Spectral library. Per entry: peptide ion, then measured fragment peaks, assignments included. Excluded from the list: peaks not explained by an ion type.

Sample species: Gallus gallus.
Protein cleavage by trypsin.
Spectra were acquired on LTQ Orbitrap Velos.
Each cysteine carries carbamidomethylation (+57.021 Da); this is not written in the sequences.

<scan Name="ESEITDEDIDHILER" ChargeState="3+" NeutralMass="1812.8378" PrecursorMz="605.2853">
<mz>102.055 110.072 175.119 189.087 199.071 217.082 328.114 667.388 669.321 782.414 1010.522 1139.578 1254.595 1355.644 1468.732</mz>
<intensity>366 330 384 137 139 200 133 119 121 201 193 229 340 999 262</intensity>
<label>"a1" "H immonium" "y1" "a2" "b2-H2O" "b2" "b3-H2O" "y5" "y11-H2O²⁺" "y6" "y8" "y9" "y10" "y11" "y12"</label>
</scan>
Chance of being right: 99%

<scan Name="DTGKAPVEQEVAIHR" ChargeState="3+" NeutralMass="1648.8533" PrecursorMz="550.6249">
<mz>101.071 102.055 110.072 175.119 186.124 189.087 217.082 312.179 425.262 473.236 496.300 595.368 669.359 717.393 724.413 798.395 852.471 926.455 1055.500 1177.639</mz>
<intensity>367 561 696 356 353 366 275 295 287 296 999 741 370 230 558 320 294 220 319 277</intensity>
<label>"Q immonium" "E immonium" "H immonium" "y1" "int. GK" "a2" "b2" "y2" "y3" "b5" "y4" "y5" "b7" "y13²⁺" "y6" "b8" "y7" "b9" "b10" "y10"</label>
</scan>
Chance of being right: 99%